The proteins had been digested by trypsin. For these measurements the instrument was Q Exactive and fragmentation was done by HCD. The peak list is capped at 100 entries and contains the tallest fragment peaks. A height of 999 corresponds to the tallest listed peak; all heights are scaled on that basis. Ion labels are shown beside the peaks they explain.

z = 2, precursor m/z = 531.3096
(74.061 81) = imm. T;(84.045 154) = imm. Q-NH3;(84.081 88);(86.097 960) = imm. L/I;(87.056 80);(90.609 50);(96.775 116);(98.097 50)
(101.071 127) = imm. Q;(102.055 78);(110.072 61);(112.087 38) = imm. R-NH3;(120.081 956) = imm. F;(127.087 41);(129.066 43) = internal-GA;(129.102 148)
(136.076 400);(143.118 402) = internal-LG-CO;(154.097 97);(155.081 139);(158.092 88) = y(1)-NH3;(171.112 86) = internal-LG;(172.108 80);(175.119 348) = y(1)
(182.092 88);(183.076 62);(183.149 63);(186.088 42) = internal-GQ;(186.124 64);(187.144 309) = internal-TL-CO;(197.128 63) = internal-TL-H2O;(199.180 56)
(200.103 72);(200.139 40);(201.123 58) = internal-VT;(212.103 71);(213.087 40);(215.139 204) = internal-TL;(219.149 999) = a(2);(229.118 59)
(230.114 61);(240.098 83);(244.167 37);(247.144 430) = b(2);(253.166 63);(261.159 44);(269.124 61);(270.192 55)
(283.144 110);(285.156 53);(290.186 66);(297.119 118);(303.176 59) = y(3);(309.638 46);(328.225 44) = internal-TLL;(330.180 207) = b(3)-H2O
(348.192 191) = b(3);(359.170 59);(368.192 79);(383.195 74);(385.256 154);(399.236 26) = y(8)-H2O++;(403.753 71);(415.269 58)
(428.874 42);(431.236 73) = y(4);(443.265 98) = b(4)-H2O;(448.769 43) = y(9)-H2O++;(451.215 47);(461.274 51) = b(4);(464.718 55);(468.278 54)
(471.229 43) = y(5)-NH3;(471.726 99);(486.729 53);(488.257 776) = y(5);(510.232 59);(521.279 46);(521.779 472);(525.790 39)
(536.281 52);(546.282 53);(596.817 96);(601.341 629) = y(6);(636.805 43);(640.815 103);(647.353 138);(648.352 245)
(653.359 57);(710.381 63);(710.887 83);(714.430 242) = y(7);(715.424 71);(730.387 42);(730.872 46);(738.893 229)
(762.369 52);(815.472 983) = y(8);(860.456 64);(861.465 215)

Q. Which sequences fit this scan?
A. FVTLLGQGAR
How sure: high

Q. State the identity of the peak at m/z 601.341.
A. Identity of m/z 601.341: y(6) - the last 6 residues (LGQGAR), charge 1+.

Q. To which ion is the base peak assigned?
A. Peak at m/z 219.149, assigned a(2): the first 2 residues (FV), charge 1+, minus CO.

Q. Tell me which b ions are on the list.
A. b2, b3 and b4.